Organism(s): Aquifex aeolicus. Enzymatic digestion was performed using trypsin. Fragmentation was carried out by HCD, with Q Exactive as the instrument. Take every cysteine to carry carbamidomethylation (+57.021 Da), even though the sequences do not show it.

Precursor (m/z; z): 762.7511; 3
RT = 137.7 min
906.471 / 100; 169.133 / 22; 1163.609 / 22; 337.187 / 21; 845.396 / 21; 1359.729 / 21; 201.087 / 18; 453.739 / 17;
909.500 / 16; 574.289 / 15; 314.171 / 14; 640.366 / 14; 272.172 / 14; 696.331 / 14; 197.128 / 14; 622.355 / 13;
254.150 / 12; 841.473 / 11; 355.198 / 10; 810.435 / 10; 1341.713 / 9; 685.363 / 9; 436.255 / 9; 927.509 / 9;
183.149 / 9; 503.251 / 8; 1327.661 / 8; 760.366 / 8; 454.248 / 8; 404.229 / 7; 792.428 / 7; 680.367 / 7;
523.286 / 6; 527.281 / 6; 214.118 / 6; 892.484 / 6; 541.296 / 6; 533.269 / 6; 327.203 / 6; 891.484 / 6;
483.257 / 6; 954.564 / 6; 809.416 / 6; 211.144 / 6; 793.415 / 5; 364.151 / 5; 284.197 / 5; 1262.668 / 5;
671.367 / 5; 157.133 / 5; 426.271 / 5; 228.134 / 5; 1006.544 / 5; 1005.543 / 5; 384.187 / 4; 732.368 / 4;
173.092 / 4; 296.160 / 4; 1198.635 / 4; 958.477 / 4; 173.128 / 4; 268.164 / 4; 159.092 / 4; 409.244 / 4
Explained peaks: 159.092 [immonium W], 169.133 [int. VP-28], 173.092 [a2], 183.149 [int. PI-28], 197.128 [int. VP], 201.087 [b2], 211.144 [int. PI], 214.118 [int. NV], 228.134 [int. IN], 254.150 [int. PVG], 296.160 [b3-18], 314.171 [b3], 327.203 [int. INV], 355.198 [int. PVGT], 364.151 [int. YEA], 404.229 [y3], 409.244 [b4-18], 453.739 [y7^2], 503.251 [int. PIYE], 523.286 [b5-18], 533.269 [y4], 541.296 [b5], 574.289 [int. PIYEA], 622.355 [b6-18], 640.366 [b6], 671.367 [y12-18^2], 680.367 [y12^2], 696.331 [y5], 760.366 [int. PIYEAW], 809.416 [y6], 810.435 [b8-18], 906.471 [y7], 909.500 [b9-18], 927.509 [b9], 1005.543 [y8], 1006.544 [y8 M+1], 1163.609 [y10], 1262.668 [y11], 1341.713 [y12-18], 1359.729 [y12]
First choice: EAIINVSTVPVGTVPIYEAWK, high, 99%
Mods: none | Formula: C107H168N24O31 | Explained intensity: 72% | Source protein: Phosphomethylpyrimidine synthase (thiC, O67259) | Protein positions: 123-143 | Protein's organism: Aquifex aeolicus | Measured neutral mass: 2285.231 Da
Probably co-isolated: RLEIISEIEDEICGENIPR, 3+, precursor 762.39. Ions: 272.172 [y2], 685.363 [y6], 841.473 [b7], 845.396 [y7], 954.564 [b8], 958.477 [y8], 1198.635 [b10]